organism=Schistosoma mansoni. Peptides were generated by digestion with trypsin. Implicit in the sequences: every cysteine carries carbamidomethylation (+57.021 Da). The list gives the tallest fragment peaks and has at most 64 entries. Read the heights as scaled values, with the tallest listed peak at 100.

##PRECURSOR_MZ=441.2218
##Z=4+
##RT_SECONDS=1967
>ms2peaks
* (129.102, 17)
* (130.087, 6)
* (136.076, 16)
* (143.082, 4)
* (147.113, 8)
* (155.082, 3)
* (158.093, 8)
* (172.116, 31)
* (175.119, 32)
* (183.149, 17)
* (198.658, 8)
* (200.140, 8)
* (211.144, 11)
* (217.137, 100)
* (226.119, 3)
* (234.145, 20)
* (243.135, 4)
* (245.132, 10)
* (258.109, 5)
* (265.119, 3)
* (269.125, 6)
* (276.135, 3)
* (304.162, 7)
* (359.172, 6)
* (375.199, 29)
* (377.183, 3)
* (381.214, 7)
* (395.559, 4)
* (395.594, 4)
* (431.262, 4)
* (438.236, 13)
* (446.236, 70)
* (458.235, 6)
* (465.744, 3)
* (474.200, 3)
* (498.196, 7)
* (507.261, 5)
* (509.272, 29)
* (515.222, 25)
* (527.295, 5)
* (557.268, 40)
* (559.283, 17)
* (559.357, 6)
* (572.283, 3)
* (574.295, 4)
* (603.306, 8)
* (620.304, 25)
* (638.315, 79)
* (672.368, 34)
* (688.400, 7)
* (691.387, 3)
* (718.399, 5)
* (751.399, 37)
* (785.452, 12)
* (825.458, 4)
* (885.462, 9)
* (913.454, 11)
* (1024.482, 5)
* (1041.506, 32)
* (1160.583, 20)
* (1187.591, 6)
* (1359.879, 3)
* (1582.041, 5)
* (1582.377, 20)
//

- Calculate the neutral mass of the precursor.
  M = (m/z − 1.00728) × 4 = 1760.858 Da.

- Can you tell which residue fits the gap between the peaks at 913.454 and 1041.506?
  For a gap of 128.052, the match is glutamine (Q), with residue mass 128.059.

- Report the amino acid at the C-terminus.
  That is arginine (R).

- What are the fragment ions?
  158.093 = y1-NH3; 175.119 = y1; 304.162 = y2; 375.199 = y3; 446.236 = y4; 498.196 = b4-NH3; 515.222 = b4; 527.295 = internal-LREQ; 557.268 = y5-NH3; 574.295 = y5; 913.454 = b7; 1024.482 = b8-NH3; 1041.506 = b8

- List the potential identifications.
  {"QRDDLREQFQAAER": "firm, 99%"}